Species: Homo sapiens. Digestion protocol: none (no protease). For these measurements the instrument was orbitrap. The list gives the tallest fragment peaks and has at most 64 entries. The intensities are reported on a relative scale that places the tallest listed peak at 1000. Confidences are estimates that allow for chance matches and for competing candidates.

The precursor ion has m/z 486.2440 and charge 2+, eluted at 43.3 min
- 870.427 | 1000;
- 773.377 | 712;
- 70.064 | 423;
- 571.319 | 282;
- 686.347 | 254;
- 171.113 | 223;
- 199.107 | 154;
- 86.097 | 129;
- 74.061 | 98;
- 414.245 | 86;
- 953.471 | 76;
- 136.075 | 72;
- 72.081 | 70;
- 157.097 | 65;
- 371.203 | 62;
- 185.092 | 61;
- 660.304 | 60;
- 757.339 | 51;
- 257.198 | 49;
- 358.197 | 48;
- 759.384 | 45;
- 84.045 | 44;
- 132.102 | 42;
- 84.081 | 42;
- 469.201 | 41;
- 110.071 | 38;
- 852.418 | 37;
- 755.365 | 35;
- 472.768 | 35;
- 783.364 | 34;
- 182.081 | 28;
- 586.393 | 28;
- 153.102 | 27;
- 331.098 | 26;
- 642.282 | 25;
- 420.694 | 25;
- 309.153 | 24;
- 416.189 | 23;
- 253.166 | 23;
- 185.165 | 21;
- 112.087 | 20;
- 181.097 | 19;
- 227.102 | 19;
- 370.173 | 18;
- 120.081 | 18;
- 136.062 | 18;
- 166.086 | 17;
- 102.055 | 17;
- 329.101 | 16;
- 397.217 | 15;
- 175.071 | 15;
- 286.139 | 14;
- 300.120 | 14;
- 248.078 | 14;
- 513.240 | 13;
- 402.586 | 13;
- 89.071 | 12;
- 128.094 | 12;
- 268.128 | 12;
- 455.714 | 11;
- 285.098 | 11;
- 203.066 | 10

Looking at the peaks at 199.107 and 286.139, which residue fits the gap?
Difference 87.032, in line with serine (S) (residue mass 87.032).

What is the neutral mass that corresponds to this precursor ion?
(m/z − 1.00728) × 2 = 970.473 Da.

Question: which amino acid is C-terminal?
It is leucine or isoleucine (L/I).

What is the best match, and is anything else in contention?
{"TPSDGRPEL": 0.99}

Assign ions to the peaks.
y1 at 132.102, y3 at 358.197, y5 at 571.319, y6 at 686.347, y7 at 773.377, y8 at 870.427, b2 at 199.107, b3 at 286.139, b8++ at 420.694, y7-H2O at 755.365, y8-H2O at 852.418, b2-H2O at 181.097, b3-H2O at 268.128, a1 at 74.061, a2 at 171.113, PS-CO internal at 157.097, SD-CO internal at 175.071, PS internal at 185.092, SD internal at 203.066, PE internal at 227.102, PSD internal at 300.120, SDGR internal at 416.189, PSDGR internal at 513.240, immonium P at 70.064, immonium E-H2O at 84.045, immonium L/I at 86.097, immonium E at 102.055, immonium R-NH3 at 112.087

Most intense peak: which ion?
The peak at m/z 870.427 is y8: the last 8 residues (PSDGRPEL), charge 1+.

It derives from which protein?
Cdc42-interacting protein 4 (TRIP10, Q15642), residues 302 to 310.

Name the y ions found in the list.
y1, y3, y5, y6, y7 and y8.

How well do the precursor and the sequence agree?
Calculation gives m/z 486.2433, hence an error of +1.5 ppm.